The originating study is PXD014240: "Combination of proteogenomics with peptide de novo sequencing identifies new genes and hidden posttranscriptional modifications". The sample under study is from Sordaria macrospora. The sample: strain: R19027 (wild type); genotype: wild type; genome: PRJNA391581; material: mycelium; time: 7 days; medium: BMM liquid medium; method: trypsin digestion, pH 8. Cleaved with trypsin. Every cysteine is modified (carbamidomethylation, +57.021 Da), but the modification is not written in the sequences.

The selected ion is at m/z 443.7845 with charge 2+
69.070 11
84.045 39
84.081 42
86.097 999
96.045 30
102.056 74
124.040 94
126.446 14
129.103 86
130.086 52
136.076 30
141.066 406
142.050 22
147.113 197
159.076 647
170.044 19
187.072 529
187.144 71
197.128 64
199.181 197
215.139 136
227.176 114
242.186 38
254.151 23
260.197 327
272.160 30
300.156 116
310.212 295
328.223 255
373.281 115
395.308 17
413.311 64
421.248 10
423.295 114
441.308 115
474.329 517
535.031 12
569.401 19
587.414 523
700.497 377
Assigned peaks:
y1 +K	147.11
y2 +L	260.20
y3 +I	373.28
y4 +T	474.33
y5 +I	587.41
y6 +I	700.50
b2 +GE	187.07
b3 +I	300.16
y1-H2O	129.10
y1-NH3	130.09
y2-H2O	242.19
y5-H2O	569.40
a2	159.08
a3	272.16
internal IT-CO	187.14
internal IT-H2O	197.13
internal II-CO	199.18
internal IT	215.14
internal II	227.18
internal IIT-H2O	310.21
internal IIT	328.22
internal IITI	441.31
immonium E-H2O	84.05
immonium K-NH3	84.08
immonium L/I	86.10
immonium E	102.06
Putative IDs:
#1 GEIITILK (99%)
Formula: C41H75N9O12 | Theoretical neutral mass: 885.5535 Da | Error: +1.0 ppm | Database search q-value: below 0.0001 | Neutral mass: 885.554 Da | Stretches of unproven order: G1-E2